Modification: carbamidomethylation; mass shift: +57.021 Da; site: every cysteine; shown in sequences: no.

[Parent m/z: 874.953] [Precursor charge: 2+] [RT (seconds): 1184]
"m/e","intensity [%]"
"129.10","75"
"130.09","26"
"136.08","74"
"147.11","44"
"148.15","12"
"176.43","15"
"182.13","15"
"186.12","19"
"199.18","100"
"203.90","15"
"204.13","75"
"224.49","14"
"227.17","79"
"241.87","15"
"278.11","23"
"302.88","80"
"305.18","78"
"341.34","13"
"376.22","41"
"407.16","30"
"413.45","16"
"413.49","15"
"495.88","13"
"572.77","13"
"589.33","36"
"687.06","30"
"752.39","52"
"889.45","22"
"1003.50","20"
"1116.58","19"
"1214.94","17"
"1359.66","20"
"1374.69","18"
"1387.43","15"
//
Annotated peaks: 129.10 y(1)-H2O | 130.09 y(1)-NH3 | 136.08 immonium Y | 147.11 y(1) | 186.12 y(2)-H2O | 199.18 a(2) | 204.13 y(2) | 227.17 b(2) | 278.11 int. YN | 305.18 y(3) | 376.22 y(4) | 407.16 int. YNE | 589.33 y(6) | 752.39 y(7) | 889.45 y(8) | 1003.50 y(9) | 1116.58 y(10) | 1359.66 y(12)
Candidate: ILYNELNHYNVATGK
Assignment confidence: very high, 99%
Share of listed intensity explained: 72%
Bond coverage: 11 of 14
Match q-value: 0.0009

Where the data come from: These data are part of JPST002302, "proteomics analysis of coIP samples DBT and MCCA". Material from Mus musculus was analysed. Digestion enzyme: trypsin. Instrument: Q Exactive (fragmentation by HCD).